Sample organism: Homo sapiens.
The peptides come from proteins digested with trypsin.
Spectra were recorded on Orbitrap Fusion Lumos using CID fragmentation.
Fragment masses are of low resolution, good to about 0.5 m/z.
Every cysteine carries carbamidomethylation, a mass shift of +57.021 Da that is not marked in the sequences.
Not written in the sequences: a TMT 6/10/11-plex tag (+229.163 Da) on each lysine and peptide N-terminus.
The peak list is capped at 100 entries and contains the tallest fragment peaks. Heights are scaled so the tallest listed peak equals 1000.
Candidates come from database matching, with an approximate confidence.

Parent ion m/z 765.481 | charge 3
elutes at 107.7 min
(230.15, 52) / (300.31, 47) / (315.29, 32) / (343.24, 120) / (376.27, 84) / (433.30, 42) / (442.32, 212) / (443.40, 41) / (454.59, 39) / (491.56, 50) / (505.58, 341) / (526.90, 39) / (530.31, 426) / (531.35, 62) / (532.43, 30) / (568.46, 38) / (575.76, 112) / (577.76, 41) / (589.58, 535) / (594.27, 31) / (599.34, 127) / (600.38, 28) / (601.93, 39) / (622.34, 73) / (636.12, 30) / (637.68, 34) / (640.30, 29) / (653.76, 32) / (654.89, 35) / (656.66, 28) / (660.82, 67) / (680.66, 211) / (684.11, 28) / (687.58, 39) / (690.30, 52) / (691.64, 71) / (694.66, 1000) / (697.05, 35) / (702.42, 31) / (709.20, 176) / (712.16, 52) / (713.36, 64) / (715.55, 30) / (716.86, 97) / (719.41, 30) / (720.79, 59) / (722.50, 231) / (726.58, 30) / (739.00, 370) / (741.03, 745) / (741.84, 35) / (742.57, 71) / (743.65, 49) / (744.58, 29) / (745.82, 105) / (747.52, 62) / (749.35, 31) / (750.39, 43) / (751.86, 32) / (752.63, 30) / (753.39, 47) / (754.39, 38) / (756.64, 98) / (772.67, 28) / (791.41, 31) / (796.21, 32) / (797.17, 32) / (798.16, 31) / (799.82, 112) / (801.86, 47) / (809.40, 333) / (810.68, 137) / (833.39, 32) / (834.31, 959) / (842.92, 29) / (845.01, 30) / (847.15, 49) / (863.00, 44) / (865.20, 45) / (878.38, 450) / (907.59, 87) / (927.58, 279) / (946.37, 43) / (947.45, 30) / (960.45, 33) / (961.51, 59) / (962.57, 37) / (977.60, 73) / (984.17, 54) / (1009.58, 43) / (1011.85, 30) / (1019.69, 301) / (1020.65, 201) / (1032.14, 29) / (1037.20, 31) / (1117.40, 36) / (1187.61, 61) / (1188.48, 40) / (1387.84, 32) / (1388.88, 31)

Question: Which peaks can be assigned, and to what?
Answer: 315.29 is a1 | 343.24 is b1 | 376.27 is y1 | 433.30 is y2 | 442.32 is b2 | 443.40 is b2 13C | 505.58 is b5^2+ | 530.31 is y3 | 531.35 is y3 13C | 589.58 is b7^2+ | 599.34 is y4-H3PO4 | 600.38 is y4-H3PO4 13C | 694.66 is b9^2+ | 799.82 is b11^2+ | 809.40 is y6-H3PO4 | 810.68 is y5 | 834.31 is b12-H3PO4^2+ | 878.38 is y12^2+ or y13-H3PO4^2+ | 907.59 is y6 | 1019.69 is y8-H3PO4 | 1387.84 is b9 | 1388.88 is b9 13C

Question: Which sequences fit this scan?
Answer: LVPIKPAPLPLS(ph)PGK
Confidence: secure

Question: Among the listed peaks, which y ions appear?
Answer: y1, y2, y3, y5 and y6.

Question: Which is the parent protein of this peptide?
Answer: Transcription factor Sp2 (SP2, Q02086), residues 67 to 81.